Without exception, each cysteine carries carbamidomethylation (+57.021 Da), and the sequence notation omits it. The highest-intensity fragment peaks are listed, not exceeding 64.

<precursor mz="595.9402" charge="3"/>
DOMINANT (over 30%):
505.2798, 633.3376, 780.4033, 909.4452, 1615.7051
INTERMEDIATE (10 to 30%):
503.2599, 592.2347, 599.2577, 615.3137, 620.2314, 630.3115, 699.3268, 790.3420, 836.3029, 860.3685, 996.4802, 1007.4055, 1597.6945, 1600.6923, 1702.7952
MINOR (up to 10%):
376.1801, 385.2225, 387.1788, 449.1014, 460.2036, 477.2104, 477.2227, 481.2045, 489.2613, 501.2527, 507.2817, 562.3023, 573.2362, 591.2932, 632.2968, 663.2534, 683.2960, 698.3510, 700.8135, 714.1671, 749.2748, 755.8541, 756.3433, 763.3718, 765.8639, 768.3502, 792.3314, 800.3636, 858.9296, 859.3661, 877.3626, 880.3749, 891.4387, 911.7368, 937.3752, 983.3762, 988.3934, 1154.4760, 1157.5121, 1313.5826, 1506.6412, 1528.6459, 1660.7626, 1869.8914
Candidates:
1. GISKDECSEFQNLMK	firm
PTMs: only the fixed ones; Formula: C74H120N20O27S2; Theoretical neutral mass: 1784.8073 Da; Error: -4.8 ppm; Explained intensity: 51%; Organism: Mus musculus
Peak identities:
int SKDE	460.20
int FQNL	503.26
y4	505.28
b6	630.31
y5	633.34
y12-NH3++	756.34
y6-NH3	763.37
y6	780.40
b7	790.34
b8-H2O	859.37
b8	877.36
y7-H2O	891.44
y7	909.45
b9-H2O	988.39
y8	996.48
y13-H2O	1597.69
y13	1615.71

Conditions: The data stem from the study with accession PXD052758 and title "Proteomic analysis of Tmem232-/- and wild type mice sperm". The sample material stems from Mus musculus. Proteins were digested with trypsin. The peptides were measured on timsTOF Pro. Processing: isotope clusters collapsed and converted to charge 1; other peaks left as measured.